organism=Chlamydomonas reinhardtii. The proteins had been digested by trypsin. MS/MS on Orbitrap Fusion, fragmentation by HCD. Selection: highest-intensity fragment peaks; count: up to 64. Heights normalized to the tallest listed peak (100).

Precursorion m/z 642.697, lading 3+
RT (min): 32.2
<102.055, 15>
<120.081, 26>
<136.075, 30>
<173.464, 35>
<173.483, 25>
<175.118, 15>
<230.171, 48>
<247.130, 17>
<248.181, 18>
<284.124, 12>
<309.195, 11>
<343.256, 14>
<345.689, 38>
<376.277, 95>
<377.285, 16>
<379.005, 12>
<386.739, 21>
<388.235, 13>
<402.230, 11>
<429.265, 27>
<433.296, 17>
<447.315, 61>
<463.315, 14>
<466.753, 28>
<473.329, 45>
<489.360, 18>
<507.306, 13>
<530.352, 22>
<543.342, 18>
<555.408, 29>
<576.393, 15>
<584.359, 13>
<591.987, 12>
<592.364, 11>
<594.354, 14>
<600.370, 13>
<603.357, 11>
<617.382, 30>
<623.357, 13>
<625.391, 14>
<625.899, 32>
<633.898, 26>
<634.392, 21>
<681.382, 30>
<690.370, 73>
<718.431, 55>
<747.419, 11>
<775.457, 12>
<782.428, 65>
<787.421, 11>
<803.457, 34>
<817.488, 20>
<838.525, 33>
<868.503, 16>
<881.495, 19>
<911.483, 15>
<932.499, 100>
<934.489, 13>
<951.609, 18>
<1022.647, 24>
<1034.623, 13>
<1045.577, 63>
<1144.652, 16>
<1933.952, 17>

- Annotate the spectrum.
  y1 +K[+229.1629] 376.277, y2 +A 447.315, y3 +M[+15.9949] 594.354, y4 +S 681.382, y5 +T 782.428, y6 +V 881.495, b1 +[+229.1629]-L 343.256, b4 +AEM[+15.9949] 690.370, b5 +I 803.457, b6 +E 932.499, b7 +L 1045.577, b8 +V 1144.652, y3-CH4SO 530.352, y4-CH4SO 617.382, y5-CH4SO 718.431, b6-CH4SO 868.503, a5 775.457, immonium E 102.055, cleaved tag 230.171

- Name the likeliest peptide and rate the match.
    [+229.1629]-LAEM[+15.9949]IELVTSM[+15.9949]AK[+229.1629] (prob. 0.99)

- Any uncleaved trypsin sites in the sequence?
  The peptide contains none.

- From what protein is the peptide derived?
  Calcium-transporting ATPase (CHLRE_02g145100v5, A0A2K3E3U6), residues 528 to 540.

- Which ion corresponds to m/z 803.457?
  Ion b5 is the peak at m/z 803.457: the first 5 residues (LAEMI), charge 1+.